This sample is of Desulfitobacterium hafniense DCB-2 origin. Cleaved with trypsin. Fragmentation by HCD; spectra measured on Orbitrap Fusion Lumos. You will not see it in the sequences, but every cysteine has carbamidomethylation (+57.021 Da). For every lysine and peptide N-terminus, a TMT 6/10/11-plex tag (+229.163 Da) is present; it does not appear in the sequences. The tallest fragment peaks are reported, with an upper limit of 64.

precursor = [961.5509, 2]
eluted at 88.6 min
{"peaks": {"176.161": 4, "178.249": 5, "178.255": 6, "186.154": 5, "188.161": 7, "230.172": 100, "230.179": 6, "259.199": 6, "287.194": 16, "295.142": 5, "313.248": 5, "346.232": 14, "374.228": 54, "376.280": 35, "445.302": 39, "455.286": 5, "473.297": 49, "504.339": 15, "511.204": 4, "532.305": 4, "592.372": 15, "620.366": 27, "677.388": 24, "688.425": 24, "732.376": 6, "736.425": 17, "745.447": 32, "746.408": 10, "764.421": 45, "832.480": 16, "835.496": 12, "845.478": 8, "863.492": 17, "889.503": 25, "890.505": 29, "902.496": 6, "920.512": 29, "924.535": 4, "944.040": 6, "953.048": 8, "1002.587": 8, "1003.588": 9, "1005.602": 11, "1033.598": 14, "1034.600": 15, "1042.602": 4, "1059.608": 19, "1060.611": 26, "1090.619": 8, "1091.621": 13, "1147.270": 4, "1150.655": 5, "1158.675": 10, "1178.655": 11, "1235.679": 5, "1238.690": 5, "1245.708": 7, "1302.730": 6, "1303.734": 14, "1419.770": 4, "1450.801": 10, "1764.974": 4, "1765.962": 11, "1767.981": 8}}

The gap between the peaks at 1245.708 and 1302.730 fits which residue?
The step is 57.022; glycine (G) has residue mass 57.021 and matches it.

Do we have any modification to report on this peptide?
No reportable modification.

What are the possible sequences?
{"GSVFGSVGLGSGPSQK": "near certain"}

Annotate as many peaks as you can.
230.172 is whole tag | 259.199 is a1 | 287.194 is b1 | 346.232 is a2 | 374.228 is b2 | 376.280 is y1 | 445.302 is a3 | 455.286 is b3-H2O | 473.297 is b3 | 504.339 is y2 | 592.372 is a4 | 620.366 is b4 | 677.388 is b5 | 688.425 is y4 | 736.425 is a6 | 745.447 is y5 | 746.408 is b6-H2O | 764.421 is b6 | 832.480 is y6 | 835.496 is a7 | 845.478 is b7-H2O | 863.492 is b7 | 889.503 is y7 | 902.496 is b8-H2O | 920.512 is b8 | 1002.587 is y8 | 1003.588 is y8 M+1 | 1005.602 is a9 | 1033.598 is b9 | 1034.600 is b9 M+1 | 1059.608 is y9 | 1090.619 is b10 | 1158.675 is y10 | 1245.708 is y11 | 1302.730 is y12

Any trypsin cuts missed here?
No missed sites.

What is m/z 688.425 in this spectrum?
The ion y4 gives the peak at m/z 688.425; it corresponds to the last 4 residues (PSQK), charge 1+.

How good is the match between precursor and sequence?
Theoretical m/z 961.5410; mass error +10.3 ppm.

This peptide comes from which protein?
tRNA 2-selenouridine synthase (Dhaf_3130, B8G092), residues 176 to 191.